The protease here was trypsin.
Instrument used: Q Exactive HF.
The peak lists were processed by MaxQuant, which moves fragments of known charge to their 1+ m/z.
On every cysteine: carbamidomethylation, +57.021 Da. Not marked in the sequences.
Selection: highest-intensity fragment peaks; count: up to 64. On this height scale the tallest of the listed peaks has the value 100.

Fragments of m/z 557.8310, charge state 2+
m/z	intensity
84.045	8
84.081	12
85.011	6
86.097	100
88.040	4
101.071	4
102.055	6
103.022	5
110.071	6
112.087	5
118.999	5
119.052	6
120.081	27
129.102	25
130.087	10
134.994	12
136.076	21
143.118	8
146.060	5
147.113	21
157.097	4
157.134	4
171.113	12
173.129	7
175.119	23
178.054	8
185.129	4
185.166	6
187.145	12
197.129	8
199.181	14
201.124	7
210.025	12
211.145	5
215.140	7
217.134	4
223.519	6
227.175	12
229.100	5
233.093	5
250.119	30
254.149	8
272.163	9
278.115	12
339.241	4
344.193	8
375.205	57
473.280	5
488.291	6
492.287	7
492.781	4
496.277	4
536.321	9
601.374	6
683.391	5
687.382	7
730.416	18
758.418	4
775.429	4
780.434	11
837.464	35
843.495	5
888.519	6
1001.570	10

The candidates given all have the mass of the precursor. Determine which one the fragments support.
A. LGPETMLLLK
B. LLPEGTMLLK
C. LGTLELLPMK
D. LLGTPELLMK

Which one? C, LGTLELLPMK. b and y ions matched: 3 for A, 3 for B, 9 for C and 4 for D.

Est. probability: 99%
Explained peaks:
84.045 → imm(E-H2O)
84.081 → imm(K-NH3)
86.097 → imm(L/I)
102.055 → imm(E)
129.102 → y1-H2O
130.087 → y1-NH3
143.118 → a2
147.113 → y1
171.113 → b2
254.149 → b3-H2O
272.163 → b3
375.205 → y3
488.291 → y4
492.287 → y9-H2O++
496.277 → b5-H2O
601.374 → y5
730.416 → y6
843.495 → y7
1001.570 → y9